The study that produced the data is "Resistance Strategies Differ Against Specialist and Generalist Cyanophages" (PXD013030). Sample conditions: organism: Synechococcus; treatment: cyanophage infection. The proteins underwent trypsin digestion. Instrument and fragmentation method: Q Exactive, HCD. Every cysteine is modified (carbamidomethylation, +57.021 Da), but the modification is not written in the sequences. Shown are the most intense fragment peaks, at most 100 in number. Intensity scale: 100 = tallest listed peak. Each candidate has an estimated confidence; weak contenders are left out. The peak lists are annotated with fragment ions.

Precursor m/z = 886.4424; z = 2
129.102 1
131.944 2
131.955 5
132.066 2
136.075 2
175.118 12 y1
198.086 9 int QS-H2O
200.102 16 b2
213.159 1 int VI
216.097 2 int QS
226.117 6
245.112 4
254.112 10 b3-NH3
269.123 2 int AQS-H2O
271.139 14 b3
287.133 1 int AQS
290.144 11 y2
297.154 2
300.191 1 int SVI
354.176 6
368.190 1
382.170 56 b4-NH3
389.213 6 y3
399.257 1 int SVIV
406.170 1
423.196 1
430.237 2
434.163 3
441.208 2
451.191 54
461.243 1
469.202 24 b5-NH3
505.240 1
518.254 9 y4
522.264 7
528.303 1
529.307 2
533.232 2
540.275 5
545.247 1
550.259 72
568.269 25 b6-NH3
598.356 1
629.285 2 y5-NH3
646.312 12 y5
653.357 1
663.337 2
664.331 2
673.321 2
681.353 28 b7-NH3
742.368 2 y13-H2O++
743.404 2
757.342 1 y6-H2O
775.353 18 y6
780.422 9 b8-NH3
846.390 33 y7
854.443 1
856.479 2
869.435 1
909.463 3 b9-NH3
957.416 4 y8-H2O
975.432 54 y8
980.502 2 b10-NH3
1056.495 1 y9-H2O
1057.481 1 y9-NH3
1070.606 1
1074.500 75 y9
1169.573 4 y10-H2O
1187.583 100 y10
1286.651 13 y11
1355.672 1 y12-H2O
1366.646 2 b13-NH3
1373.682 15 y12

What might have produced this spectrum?
QAAQSVIVEAEQEVDR (confidence 99%)

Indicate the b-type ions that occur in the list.
b2 and b3.